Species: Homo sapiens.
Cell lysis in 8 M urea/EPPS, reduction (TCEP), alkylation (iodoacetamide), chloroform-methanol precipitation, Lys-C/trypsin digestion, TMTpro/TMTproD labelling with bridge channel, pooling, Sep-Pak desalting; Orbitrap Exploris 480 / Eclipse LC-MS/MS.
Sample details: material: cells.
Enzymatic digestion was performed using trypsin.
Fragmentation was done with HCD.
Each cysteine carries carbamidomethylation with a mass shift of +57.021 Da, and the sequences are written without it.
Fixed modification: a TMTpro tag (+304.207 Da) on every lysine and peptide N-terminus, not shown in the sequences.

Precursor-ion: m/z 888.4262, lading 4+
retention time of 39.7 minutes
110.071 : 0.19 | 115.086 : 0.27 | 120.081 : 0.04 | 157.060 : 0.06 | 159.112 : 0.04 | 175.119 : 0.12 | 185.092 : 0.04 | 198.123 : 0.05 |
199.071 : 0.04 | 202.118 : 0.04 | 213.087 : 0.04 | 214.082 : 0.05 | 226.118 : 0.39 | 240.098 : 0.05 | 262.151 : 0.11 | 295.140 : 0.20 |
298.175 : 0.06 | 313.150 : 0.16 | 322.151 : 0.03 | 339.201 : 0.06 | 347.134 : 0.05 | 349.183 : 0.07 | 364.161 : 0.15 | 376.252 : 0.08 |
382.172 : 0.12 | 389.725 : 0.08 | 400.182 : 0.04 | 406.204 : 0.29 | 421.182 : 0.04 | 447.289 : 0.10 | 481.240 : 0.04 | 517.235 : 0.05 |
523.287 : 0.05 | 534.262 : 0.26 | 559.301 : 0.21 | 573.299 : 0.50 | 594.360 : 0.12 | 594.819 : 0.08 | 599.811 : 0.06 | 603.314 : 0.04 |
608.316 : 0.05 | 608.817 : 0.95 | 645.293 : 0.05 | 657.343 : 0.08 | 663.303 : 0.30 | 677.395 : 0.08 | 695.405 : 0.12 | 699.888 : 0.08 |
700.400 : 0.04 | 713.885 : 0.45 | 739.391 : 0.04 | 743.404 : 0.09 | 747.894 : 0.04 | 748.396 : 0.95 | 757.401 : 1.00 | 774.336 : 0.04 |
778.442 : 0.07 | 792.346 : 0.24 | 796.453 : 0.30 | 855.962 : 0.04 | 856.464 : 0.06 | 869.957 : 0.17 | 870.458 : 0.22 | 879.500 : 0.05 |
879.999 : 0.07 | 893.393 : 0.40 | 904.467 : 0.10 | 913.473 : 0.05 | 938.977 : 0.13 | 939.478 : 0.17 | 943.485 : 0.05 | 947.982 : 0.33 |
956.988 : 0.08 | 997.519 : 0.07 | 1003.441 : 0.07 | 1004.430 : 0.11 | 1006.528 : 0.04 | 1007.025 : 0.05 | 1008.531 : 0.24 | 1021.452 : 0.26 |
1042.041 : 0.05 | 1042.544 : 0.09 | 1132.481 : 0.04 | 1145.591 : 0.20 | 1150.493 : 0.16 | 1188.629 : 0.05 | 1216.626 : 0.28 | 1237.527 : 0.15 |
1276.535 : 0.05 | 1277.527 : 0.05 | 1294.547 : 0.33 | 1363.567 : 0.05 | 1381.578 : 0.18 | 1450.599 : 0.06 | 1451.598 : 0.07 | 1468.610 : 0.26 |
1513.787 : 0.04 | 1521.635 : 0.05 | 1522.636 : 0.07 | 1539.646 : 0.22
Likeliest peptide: AAFTTPDHAPLSPQSSVASSGSEQTEEQGSSR, probability 0.99
Modifications: only the fixed ones
Chemical formula: C141[13C]7H233N41[15N]2O58
Precursor mass error: -0.7 ppm
Share of listed intensity explained: 84%
Bond coverage: 29 of 31
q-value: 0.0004
Protein: Protein Smaug homolog 2 (SAMD4B, Q5PRF9)
Protein's organism: Homo sapiens
Neutral mass: 3549.676 Da
Residues whose order the peaks leave open: P6-D7, P13-Q14
Marked peaks: {"110.071": "Imm-H", "120.081": "Imm-F", "175.119": "y1", "185.092": "internal-SP", "198.123": "internal-PQ-28", "213.087": "internal-PD", "226.118": "internal-PQ", "262.151": "y2", "295.140": "internal-SPQ-18", "298.175": "internal-PLS", "313.150": "internal-SPQ", "349.183": "y3", "376.252": "b1", "400.182": "internal-SPQS", "406.204": "y4", "421.182": "internal-PDHA", "447.289": "b2", "517.235": "y5-17", "523.287": "internal-PLSPQ", "534.262": "y5", "573.299": "b8^2", "594.360": "b3", "599.811": "b9-18^2", "608.817": "b9^2", "645.293": "y6-18", "657.343": "b10^2", "663.303": "y6", "677.395": "b4-18", "695.405": "b4", "713.885": "b11^2", "748.396": "b12-18^2", "757.401": "b12^2", "774.336": "y7-18", "778.442": "b5-18", "792.346": "y7", "796.453": "b5", "869.957": "b14^2", "870.458": "b14^2+i", "893.393": "y8", "904.467": "b15-18^2", "913.473": "b15^2", "947.982": "b16-18^2", "956.988": "b16^2", "997.519": "b17-18^2", "1003.441": "y9-18", "1004.430": "y9-17", "1006.528": "b17^2", "1007.025": "b17^2+i", "1008.531": "b7", "1021.452": "y9", "1042.041": "b18^2", "1042.544": "b18^2+i", "1132.481": "y10-18", "1145.591": "b8", "1150.493": "y10", "1188.629": "a9", "1216.626": "b9", "1237.527": "y11", "1276.535": "y12-18", "1277.527": "y12-17", "1294.547": "y12", "1363.567": "y13-18", "1381.578": "y13", "1450.599": "y14-18", "1451.598": "y14-17", "1468.610": "y14", "1513.787": "b12", "1521.635": "y15-18", "1522.636": "y15-17", "1539.646": "y15"}